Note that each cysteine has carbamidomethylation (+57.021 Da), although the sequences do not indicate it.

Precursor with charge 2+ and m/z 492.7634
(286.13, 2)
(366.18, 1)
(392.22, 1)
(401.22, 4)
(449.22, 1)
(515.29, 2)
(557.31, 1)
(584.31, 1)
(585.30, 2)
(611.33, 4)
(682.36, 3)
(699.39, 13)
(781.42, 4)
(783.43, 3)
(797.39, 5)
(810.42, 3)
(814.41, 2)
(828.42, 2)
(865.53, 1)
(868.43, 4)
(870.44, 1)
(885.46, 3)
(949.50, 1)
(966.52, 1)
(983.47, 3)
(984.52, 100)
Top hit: VADAARPER - 99%
Modified residues: none
Calculated mass: 983.5148 Da
Mass error: -2.6 ppm
Explained intensity: 86%
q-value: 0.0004
From protein: Repair PSII family protein (CCNA_03569, A0A0H3CDQ0)
Species: Caulobacter vibrioides
Ions assigned:
mz,ion
286.13,b3
401.22,y3
557.31,y4
584.31,b6
611.33,y5-NH3
682.36,y6-NH3
699.39,y6
797.39,y7-NH3
810.42,b8
814.41,y7
868.43,y8-NH3
885.46,y8
984.52,parent

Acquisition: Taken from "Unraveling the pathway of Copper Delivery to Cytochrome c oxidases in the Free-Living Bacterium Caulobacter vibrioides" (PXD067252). Sampled organism(s): Caulobacter vibrioides NA1000. Sample details: strain: NA1000; material: whole cells. The peptides result from digestion with trypsin. Mass spectrometer: timsTOF Pro.